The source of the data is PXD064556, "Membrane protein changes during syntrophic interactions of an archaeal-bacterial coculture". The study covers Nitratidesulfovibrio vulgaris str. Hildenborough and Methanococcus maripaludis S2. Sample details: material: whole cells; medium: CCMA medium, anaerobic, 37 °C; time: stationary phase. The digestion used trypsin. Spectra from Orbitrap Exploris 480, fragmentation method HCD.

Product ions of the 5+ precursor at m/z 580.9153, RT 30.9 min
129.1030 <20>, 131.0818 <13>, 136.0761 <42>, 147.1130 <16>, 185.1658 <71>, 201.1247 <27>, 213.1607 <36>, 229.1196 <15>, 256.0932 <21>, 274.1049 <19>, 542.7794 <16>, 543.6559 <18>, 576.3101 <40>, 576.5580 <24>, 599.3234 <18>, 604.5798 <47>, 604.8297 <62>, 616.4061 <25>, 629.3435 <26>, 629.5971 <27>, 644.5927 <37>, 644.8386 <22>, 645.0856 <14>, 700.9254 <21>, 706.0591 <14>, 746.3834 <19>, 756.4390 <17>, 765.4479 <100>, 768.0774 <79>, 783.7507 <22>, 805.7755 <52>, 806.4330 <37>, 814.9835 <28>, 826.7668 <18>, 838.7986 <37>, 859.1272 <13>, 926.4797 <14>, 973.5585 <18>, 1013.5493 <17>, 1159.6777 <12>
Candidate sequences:
- GTDIVLGEGVRELGGLHILGTERHESR, probability 0.90
Mods: none
Chemical formula: C123H206N40O41
Share of listed intensity explained: 28%
Cleavages seen: 7 of 26
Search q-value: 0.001
Source protein: Protein translocase subunit SecA (secA, Q72DV4)
Location: 492-518
Measured neutral mass: 2899.540 Da
Residues the ladder does not order: G1-D3, G7-E8, G9-H17, L19-R27
Interpreted peaks:
mz,ion
131.0818,a2
256.0932,b3-H2O
274.1049,b3
542.7794,y9²⁺
599.3234,y10²⁺
604.8297,b12-H2O²⁺
706.0591,y19³⁺
768.0774,y21³⁺
805.7755,y22³⁺
838.7986,y23³⁺